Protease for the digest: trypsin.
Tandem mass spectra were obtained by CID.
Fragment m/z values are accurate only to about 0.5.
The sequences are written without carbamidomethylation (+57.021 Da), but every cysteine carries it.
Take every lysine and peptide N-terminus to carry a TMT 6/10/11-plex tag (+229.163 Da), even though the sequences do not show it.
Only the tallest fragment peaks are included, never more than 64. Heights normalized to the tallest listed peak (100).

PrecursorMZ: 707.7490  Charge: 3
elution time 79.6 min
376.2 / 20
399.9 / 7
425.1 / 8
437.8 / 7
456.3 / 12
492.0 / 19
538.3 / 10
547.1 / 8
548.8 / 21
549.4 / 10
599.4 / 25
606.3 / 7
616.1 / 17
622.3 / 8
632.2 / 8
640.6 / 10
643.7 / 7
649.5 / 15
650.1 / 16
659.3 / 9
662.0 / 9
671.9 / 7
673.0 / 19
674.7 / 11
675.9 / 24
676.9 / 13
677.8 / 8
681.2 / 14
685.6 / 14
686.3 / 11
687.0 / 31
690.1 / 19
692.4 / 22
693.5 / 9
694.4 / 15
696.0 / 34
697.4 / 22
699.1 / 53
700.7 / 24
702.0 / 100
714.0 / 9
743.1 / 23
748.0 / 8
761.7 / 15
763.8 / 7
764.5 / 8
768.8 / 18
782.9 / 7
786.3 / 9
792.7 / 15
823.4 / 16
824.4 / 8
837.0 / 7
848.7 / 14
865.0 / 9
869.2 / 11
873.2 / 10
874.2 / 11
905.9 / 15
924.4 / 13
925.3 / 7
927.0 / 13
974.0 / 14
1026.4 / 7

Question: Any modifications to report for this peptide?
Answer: No modification to report.

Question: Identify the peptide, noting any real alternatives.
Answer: RDLIALANTTGEVLLHR (confident, 99%)

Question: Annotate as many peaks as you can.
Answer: 425.1: y3; 538.3: y4; 823.4: y7; 606.3: y11^2+; 399.9: b5^2+; 456.3: b6^2+; 492.0: b7^2+; 548.8: b8^2+; 599.4: b9^2+; 650.1: b10^2+; 743.1: b12^2+; 792.7: b13^2+; 905.9: b15^2+; 974.0: b16^2+; 702.0: prec-18^3+; 824.4: y7 isotope

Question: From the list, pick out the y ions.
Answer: y3, y4, y7 and y11.